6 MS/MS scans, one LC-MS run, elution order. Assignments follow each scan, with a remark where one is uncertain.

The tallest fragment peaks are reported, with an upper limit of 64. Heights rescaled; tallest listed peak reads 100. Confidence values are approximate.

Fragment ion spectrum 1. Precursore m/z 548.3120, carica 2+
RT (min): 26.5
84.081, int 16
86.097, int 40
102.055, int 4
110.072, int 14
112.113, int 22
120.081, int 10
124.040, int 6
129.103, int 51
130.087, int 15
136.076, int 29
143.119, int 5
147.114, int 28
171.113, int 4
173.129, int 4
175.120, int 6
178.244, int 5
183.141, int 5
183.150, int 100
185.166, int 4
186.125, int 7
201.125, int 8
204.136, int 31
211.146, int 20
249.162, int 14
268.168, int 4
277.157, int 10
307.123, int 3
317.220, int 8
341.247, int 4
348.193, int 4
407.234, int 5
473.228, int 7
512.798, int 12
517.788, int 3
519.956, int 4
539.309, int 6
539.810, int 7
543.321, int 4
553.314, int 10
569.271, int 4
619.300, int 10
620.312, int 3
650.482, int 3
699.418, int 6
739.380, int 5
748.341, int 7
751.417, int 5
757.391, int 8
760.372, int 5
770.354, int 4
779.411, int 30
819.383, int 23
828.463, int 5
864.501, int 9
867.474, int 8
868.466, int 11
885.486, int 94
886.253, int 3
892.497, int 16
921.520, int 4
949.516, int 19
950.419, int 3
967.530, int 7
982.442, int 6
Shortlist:
1. (+26.02)-ALGERPEIGK - 30%
Observed mass: 1094.609 Da
Peaks accounted for:
84.081, int 16 imm K-NH3
86.097, int 40 imm L/I
102.055, int 4 imm E
110.072, int 14 unassigned
112.113, int 22 unassigned
120.081, int 10 unassigned
124.040, int 6 unassigned
129.103, int 51 y1-H2O
130.087, int 15 y1-NH3
136.076, int 29 unassigned
143.119, int 5 LG-CO internal
147.114, int 28 y1
171.113, int 4 LG internal
173.129, int 4 unassigned
175.120, int 6 unassigned
178.244, int 5 unassigned
183.141, int 5 unassigned
183.150, int 100 a2
185.166, int 4 unassigned
186.125, int 7 y2-H2O
201.125, int 8 unassigned
204.136, int 31 y2
211.146, int 20 b2
249.162, int 14 unassigned
268.168, int 4 b3
277.157, int 10 b5(2+)
307.123, int 3 unassigned
317.220, int 8 y3
341.247, int 4 unassigned
348.193, int 4 unassigned
407.234, int 5 unassigned
473.228, int 7 unassigned
512.798, int 12 unassigned
517.788, int 3 unassigned
519.956, int 4 unassigned
539.309, int 6 p-H2O(2+)
539.810, int 7 p-H2O(2+) 13C
543.321, int 4 y5
553.314, int 10 b5
569.271, int 4 unassigned
619.300, int 10 unassigned
620.312, int 3 unassigned
650.482, int 3 unassigned
699.418, int 6 y6
739.380, int 5 unassigned
748.341, int 7 unassigned
751.417, int 5 a7
757.391, int 8 unassigned
760.372, int 5 unassigned
770.354, int 4 unassigned
779.411, int 30 b7
819.383, int 23 unassigned
828.463, int 5 y7
864.501, int 9 a8
867.474, int 8 y8-H2O
868.466, int 11 y8-NH3
885.486, int 94 y8
886.253, int 3 unassigned
892.497, int 16 b8
921.520, int 4 a9
949.516, int 19 b9
950.419, int 3 unassigned
967.530, int 7 unassigned
982.442, int 6 unassigned

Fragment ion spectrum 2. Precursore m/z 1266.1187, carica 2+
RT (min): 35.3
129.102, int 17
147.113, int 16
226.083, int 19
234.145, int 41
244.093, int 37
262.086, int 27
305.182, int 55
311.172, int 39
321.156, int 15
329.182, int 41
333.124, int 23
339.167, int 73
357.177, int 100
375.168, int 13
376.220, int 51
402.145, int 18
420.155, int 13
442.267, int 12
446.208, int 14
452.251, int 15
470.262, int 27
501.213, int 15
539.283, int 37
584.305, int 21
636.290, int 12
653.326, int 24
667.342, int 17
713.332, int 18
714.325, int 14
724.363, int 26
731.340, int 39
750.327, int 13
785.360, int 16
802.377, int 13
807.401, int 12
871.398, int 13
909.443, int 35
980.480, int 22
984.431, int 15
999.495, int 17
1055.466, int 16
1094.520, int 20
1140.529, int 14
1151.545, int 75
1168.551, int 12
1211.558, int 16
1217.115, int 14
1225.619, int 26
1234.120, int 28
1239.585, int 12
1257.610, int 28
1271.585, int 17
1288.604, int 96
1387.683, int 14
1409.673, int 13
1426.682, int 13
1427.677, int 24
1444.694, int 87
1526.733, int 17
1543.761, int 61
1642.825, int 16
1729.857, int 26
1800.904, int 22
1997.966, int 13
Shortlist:
1. (+42.01)-GGSIINM(+15.99)ASVVGVHGNAGQANYAASK - 90%
Mods: acetylation on the N-terminus and oxidation on M7
Formula: C106H171N33O37S
Theoretical neutral mass: 2530.2234 Da
Observed mass: 2530.223 Da
Residues the ladder does not order: G1-S3, G18-Q19
Peaks accounted for:
129.102, int 17 y1-H2O
147.113, int 16 y1
226.083, int 19 b3-H2O
234.145, int 41 y2
244.093, int 37 b3
262.086, int 27 NM(+15.99) internal
305.182, int 55 y3
311.172, int 39 unassigned
321.156, int 15 unassigned
329.182, int 41 a4
333.124, int 23 NM(+15.99)A internal
339.167, int 73 b4-H2O
357.177, int 100 b4
375.168, int 13 INM(+15.99) internal
376.220, int 51 y4
402.145, int 18 unassigned
420.155, int 13 NM(+15.99)AS internal
442.267, int 12 a5
446.208, int 14 INM(+15.99)A internal
452.251, int 15 b5-H2O
470.262, int 27 b5
501.213, int 15 unassigned
539.283, int 37 y5
584.305, int 21 b6
636.290, int 12 unassigned
653.326, int 24 y6
667.342, int 17 b7-CH4SO
713.332, int 18 b7-H2O
714.325, int 14 unassigned
724.363, int 26 y7
731.340, int 39 b7
750.327, int 13 unassigned
785.360, int 16 unassigned
802.377, int 13 b8
807.401, int 12 unassigned
871.398, int 13 b9-H2O
909.443, int 35 y9
980.480, int 22 y10
984.431, int 15 unassigned
999.495, int 17 unassigned
1055.466, int 16 unassigned
1094.520, int 20 y11
1140.529, int 14 unassigned
1151.545, int 75 y12
1168.551, int 12 unassigned
1211.558, int 16 unassigned
1217.115, int 14 unassigned
1225.619, int 26 b13-H2O
1234.120, int 28 p-CH4SO(2+)
1239.585, int 12 unassigned
1257.610, int 28 p-NH3(2+)
1271.585, int 17 y13-NH3
1288.604, int 96 y13
1387.683, int 14 y14
1409.673, int 13 unassigned
1426.682, int 13 y15-H2O
1427.677, int 24 y15-NH3
1444.694, int 87 y15
1526.733, int 17 y16-NH3
1543.761, int 61 y16
1642.825, int 16 y17
1729.857, int 26 y18
1800.904, int 22 y19
1997.966, int 13 unassigned

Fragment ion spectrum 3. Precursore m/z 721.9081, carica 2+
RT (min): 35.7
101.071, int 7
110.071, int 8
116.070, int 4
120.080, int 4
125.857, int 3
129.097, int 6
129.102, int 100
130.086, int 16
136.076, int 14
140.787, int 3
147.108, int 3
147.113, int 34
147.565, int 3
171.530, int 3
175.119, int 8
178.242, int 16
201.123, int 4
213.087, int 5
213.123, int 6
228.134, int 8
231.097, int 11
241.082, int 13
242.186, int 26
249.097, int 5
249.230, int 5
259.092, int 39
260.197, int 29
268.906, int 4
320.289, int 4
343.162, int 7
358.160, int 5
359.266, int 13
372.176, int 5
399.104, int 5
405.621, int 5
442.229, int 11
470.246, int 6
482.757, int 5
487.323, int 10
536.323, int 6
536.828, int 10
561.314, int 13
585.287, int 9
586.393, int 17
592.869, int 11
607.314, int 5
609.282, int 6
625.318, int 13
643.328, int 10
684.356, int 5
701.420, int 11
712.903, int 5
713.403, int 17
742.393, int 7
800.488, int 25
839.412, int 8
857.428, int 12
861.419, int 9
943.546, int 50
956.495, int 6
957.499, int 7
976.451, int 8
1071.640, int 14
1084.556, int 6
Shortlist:
1. EELKE(+14.02)VDVQVLK - 90%
Mods: methylation on E5
Formula: C64H111N15O22
Theoretical neutral mass: 1441.8028 Da
Observed mass: 1441.802 Da
Residues the ladder does not order: none
Peaks accounted for:
101.071, int 7 imm Q
110.071, int 8 unassigned
116.070, int 4 unassigned
120.080, int 4 unassigned
125.857, int 3 unassigned
129.097, int 6 unassigned
129.102, int 100 y1-H2O
130.086, int 16 y1-NH3
136.076, int 14 unassigned
140.787, int 3 unassigned
147.108, int 3 unassigned
147.113, int 34 y1
147.565, int 3 unassigned
171.530, int 3 unassigned
175.119, int 8 unassigned
178.242, int 16 unassigned
201.123, int 4 unassigned
213.087, int 5 unassigned
213.123, int 6 unassigned
228.134, int 8 VQ internal
231.097, int 11 a2
241.082, int 13 b2-H2O
242.186, int 26 y2-H2O
249.097, int 5 unassigned
249.230, int 5 unassigned
259.092, int 39 b2
260.197, int 29 y2
268.906, int 4 unassigned
320.289, int 4 unassigned
343.162, int 7 DVQ internal
358.160, int 5 E(+14.02)VD internal
359.266, int 13 y3
372.176, int 5 b3
399.104, int 5 unassigned
405.621, int 5 unassigned
442.229, int 11 VDVQ internal
470.246, int 6 unassigned
482.757, int 5 unassigned
487.323, int 10 y4
536.323, int 6 y9(2+)
536.828, int 10 unassigned
561.314, int 13 unassigned
585.287, int 9 unassigned
586.393, int 17 y5
592.869, int 11 y10(2+)
607.314, int 5 unassigned
609.282, int 6 unassigned
625.318, int 13 b5-H2O
643.328, int 10 b5
684.356, int 5 unassigned
701.420, int 11 y6
712.903, int 5 p-H2O(2+)
713.403, int 17 unassigned
742.393, int 7 b6
800.488, int 25 y7
839.412, int 8 b7-H2O
857.428, int 12 b7
861.419, int 9 unassigned
943.546, int 50 y8
956.495, int 6 b8
957.499, int 7 b8 13C
976.451, int 8 unassigned
1071.640, int 14 y9
1084.556, int 6 b9

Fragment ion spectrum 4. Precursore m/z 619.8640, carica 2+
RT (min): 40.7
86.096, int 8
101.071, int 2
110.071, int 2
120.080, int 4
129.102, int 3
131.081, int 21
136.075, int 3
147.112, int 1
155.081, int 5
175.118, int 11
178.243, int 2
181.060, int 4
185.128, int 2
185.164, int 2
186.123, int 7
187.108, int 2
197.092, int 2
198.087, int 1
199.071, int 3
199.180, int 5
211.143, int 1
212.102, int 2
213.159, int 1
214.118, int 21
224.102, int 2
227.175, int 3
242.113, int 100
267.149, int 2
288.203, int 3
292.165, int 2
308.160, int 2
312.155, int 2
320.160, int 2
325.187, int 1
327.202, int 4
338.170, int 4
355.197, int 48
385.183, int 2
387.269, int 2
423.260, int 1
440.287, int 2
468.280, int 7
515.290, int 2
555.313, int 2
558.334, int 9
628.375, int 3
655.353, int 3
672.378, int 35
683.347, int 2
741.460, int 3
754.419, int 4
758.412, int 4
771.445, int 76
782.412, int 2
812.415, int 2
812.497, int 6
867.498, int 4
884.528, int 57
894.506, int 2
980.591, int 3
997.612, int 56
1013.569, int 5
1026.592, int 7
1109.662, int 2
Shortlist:
1. (+26.02)-SQLIVNGNVIR - 80%
Observed mass: 1237.713 Da
Peaks accounted for:
86.096, int 8 imm L/I
101.071, int 2 imm Q
110.071, int 2 unassigned
120.080, int 4 unassigned
129.102, int 3 unassigned
131.081, int 21 unassigned
136.075, int 3 unassigned
147.112, int 1 unassigned
155.081, int 5 unassigned
175.118, int 11 y1
178.243, int 2 unassigned
181.060, int 4 unassigned
185.128, int 2 unassigned
185.164, int 2 IV-CO internal
186.123, int 7 unassigned
187.108, int 2 unassigned
197.092, int 2 unassigned
198.087, int 1 unassigned
199.071, int 3 unassigned
199.180, int 5 LI-CO internal
211.143, int 1 unassigned
212.102, int 2 unassigned
213.159, int 1 IV internal
214.118, int 21 a2
224.102, int 2 b2-H2O
227.175, int 3 LI internal
242.113, int 100 b2
267.149, int 2 unassigned
288.203, int 3 y2
292.165, int 2 unassigned
308.160, int 2 unassigned
312.155, int 2 unassigned
320.160, int 2 unassigned
325.187, int 1 unassigned
327.202, int 4 a3
338.170, int 4 b3-NH3
355.197, int 48 b3
385.183, int 2 VNGN internal
387.269, int 2 y3
423.260, int 1 unassigned
440.287, int 2 a4
468.280, int 7 b4
515.290, int 2 unassigned
555.313, int 2 unassigned
558.334, int 9 y5
628.375, int 3 unassigned
655.353, int 3 y6-NH3
672.378, int 35 y6
683.347, int 2 unassigned
741.460, int 3 unassigned
754.419, int 4 y7-NH3
758.412, int 4 unassigned
771.445, int 76 y7
782.412, int 2 unassigned
812.415, int 2 unassigned
812.497, int 6 unassigned
867.498, int 4 y8-NH3
884.528, int 57 y8
894.506, int 2 unassigned
980.591, int 3 y9-NH3
997.612, int 56 y9
1013.569, int 5 unassigned
1026.592, int 7 unassigned
1109.662, int 2 unassigned

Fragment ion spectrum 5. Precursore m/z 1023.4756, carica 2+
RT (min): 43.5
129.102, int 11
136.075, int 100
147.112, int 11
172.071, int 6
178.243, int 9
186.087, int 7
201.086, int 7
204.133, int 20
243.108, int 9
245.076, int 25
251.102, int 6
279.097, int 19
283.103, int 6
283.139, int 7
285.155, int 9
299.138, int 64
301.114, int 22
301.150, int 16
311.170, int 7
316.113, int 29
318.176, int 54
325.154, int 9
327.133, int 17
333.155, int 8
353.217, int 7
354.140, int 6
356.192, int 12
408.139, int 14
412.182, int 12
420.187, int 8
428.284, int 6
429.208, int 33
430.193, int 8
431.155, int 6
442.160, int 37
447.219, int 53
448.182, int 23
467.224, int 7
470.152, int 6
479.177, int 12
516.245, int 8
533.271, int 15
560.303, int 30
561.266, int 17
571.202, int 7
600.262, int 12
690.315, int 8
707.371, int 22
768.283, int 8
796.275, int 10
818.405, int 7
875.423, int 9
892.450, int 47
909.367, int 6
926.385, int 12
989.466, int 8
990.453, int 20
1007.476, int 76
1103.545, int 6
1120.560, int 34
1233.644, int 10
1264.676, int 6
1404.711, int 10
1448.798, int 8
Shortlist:
1. YYDEAGNLIN(+0.98)GQFIENGK - 99%
Mods: deamidation on N10
Formula: C91H132N22O32
Theoretical neutral mass: 2044.9378 Da
Observed mass: 2044.937 Da
Residues the ladder does not order: G6-N7, G11-Q12
Peaks accounted for:
129.102, int 11 y1-H2O
136.075, int 100 imm Y
147.112, int 11 y1
172.071, int 6 GN internal
178.243, int 9 unassigned
186.087, int 7 GQ internal
201.086, int 7 EA internal
204.133, int 20 y2
243.108, int 9 AGN internal
245.076, int 25 DE internal
251.102, int 6 YD-CO internal
279.097, int 19 YD internal
283.103, int 6 unassigned
283.139, int 7 unassigned
285.155, int 9 GNL internal
299.138, int 64 a2
301.114, int 22 N(+0.98)GQ internal
301.150, int 16 y3-NH3
311.170, int 7 unassigned
316.113, int 29 DEA internal
318.176, int 54 y3
325.154, int 9 unassigned
327.133, int 17 b2
333.155, int 8 GQF internal
353.217, int 7 unassigned
354.140, int 6 unassigned
356.192, int 12 AGNL internal
408.139, int 14 YDE internal
412.182, int 12 unassigned
420.187, int 8 unassigned
428.284, int 6 unassigned
429.208, int 33 y4-H2O
430.193, int 8 y4-NH3
431.155, int 6 unassigned
442.160, int 37 b3
447.219, int 53 y4
448.182, int 23 N(+0.98)GQF internal
467.224, int 7 unassigned
470.152, int 6 unassigned
479.177, int 12 YDEA internal
516.245, int 8 unassigned
533.271, int 15 unassigned
560.303, int 30 y5
561.266, int 17 unassigned
571.202, int 7 b4
600.262, int 12 unassigned
690.315, int 8 unassigned
707.371, int 22 y6
768.283, int 8 unassigned
796.275, int 10 b7-NH3
818.405, int 7 y7-NH3
875.423, int 9 y8-NH3
892.450, int 47 y8
909.367, int 6 b8-NH3
926.385, int 12 b8
989.466, int 8 y9-H2O
990.453, int 20 y9-NH3
1007.476, int 76 y9
1103.545, int 6 unassigned
1120.560, int 34 y10
1233.644, int 10 y11
1264.676, int 6 unassigned
1404.711, int 10 y13
1448.798, int 8 unassigned

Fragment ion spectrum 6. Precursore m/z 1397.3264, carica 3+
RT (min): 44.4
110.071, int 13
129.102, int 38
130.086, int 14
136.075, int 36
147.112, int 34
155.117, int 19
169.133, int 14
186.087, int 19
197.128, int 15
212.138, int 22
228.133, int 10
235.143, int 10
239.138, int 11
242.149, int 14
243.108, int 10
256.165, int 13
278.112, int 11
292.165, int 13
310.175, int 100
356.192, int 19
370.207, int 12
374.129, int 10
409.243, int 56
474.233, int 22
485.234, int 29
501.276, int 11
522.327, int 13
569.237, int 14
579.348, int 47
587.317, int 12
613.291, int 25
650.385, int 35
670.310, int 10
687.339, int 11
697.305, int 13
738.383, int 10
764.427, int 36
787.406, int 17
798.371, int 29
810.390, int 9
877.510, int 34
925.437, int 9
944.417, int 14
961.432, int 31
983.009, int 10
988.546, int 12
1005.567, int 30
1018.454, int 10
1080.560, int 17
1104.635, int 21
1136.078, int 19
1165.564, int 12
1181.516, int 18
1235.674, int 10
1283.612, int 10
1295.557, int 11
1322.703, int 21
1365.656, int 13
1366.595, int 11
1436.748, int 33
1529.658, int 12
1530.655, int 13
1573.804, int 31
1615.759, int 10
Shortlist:
1. (+26.02)-TKNDGAGQYGYNAYSNGDQPVYNIHNSMVQLNAGIVYK - 80%
Observed mass: 4188.957 Da
Peaks accounted for:
110.071, int 13 imm H
129.102, int 38 y1-H2O
130.086, int 14 y1-NH3
136.075, int 36 imm Y
147.112, int 34 y1
155.117, int 19 unassigned
169.133, int 14 PV-CO internal
186.087, int 19 GQ internal
197.128, int 15 PV internal
212.138, int 22 unassigned
228.133, int 10 NI internal
235.143, int 10 unassigned
239.138, int 11 b2-NH3
242.149, int 14 QL internal
243.108, int 10 NAG internal
256.165, int 13 b2
278.112, int 11 YN internal
292.165, int 13 y2-H2O
310.175, int 100 y2
356.192, int 19 QLN internal
370.207, int 12 b3
374.129, int 10 SNGD internal
409.243, int 56 y3
474.233, int 22 PVYN internal
485.234, int 29 b4
501.276, int 11 unassigned
522.327, int 13 y4
569.237, int 14 unassigned
579.348, int 47 y5
587.317, int 12 PVYNI internal
613.291, int 25 b6
650.385, int 35 y6
670.310, int 10 b7
687.339, int 11 unassigned
697.305, int 13 unassigned
738.383, int 10 unassigned
764.427, int 36 y7
787.406, int 17 y14(2+)
798.371, int 29 b8
810.390, int 9 unassigned
877.510, int 34 y8
925.437, int 9 unassigned
944.417, int 14 unassigned
961.432, int 31 b9
983.009, int 10 unassigned
988.546, int 12 y9-NH3
1005.567, int 30 y9
1018.454, int 10 b10
1080.560, int 17 y19(2+)
1104.635, int 21 y10
1136.078, int 19 y20-NH3(2+)
1165.564, int 12 unassigned
1181.516, int 18 b11
1235.674, int 10 y11
1283.612, int 10 unassigned
1295.557, int 11 b12
1322.703, int 21 y12
1365.656, int 13 unassigned
1366.595, int 11 b13
1436.748, int 33 y13
1529.658, int 12 b14
1530.655, int 13 b14 13C
1573.804, int 31 y14
1615.759, int 10 unassigned

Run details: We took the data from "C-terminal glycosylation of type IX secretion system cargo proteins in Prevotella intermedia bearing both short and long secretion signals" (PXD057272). Biological source: Prevotella intermedia ATCC 25611 = DSM 20706. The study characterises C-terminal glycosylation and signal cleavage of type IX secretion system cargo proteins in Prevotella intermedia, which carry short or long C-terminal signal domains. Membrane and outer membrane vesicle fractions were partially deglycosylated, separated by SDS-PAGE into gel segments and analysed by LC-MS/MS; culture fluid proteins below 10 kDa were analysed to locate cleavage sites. Sample details: strain: ATCC 25611; medium: brain-heart infusion and tryptic soy broth with hemin, vitamin K and cysteine; time: 24 h growth. The digestion used trypsin. The data come from Orbitrap Fusion Lumos.